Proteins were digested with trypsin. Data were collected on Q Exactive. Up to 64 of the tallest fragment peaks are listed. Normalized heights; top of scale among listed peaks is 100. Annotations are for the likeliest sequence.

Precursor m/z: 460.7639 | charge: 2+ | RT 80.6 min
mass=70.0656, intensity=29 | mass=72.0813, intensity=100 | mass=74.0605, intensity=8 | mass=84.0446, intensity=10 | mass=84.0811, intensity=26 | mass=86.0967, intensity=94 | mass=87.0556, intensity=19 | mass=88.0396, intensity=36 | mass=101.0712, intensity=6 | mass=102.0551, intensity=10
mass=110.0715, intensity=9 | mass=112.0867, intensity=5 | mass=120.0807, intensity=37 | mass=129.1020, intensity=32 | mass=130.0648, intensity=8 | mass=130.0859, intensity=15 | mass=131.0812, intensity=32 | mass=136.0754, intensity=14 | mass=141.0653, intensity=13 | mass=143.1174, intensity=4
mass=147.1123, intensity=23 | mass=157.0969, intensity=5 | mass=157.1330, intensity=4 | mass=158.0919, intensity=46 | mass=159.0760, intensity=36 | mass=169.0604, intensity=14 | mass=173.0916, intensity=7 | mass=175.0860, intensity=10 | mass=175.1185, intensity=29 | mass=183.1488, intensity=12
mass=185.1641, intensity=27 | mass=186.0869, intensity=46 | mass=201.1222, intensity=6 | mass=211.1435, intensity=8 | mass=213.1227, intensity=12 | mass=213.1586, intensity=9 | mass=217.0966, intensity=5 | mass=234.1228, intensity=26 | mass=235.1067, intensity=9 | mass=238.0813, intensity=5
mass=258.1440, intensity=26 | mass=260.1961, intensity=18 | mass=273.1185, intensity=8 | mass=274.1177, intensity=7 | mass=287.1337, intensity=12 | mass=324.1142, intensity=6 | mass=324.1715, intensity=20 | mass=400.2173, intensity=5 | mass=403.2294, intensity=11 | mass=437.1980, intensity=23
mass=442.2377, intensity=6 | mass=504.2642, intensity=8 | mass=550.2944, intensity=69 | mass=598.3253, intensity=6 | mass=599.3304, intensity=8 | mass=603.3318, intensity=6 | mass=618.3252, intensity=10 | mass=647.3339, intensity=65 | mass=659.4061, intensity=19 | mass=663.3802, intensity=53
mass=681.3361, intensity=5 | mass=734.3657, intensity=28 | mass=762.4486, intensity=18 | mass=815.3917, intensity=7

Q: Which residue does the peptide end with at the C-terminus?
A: R (arginine).

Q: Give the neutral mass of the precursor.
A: 919.513 Da, the result of (m/z minus 1.00728) times 2.

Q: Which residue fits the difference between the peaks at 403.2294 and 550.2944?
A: The match is phenylalanine (F): gap 147.0650, residue mass 147.0684.

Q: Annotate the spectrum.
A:
175.1185	y1 +R
403.2294	y3 +VE
550.2944	y4 +F
663.3802	y5 +I
762.4486	y6 +V
159.0760	b2 +SA
258.1440	b3 +V
158.0919	y1-NH3
287.1337	y2-NH3
141.0653	b2-H2O
131.0812	a2
185.1641	internal VI-CO
213.1586	internal VI
72.0813	imm. V
84.0446	imm. E-H2O
86.0967	imm. L/I
102.0551	imm. E
112.0867	imm. R-NH3
120.0807	imm. F

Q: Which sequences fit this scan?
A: SAVIFVER
Estimated confidence: near certain
Competing matches: none close

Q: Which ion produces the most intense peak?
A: Peak at m/z 72.0813, assigned imm. V: the immonium ion of valine.

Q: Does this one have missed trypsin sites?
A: The peptide contains none.

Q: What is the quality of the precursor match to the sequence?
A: The theoretical m/z is 460.7636, which gives an error of +0.6 ppm.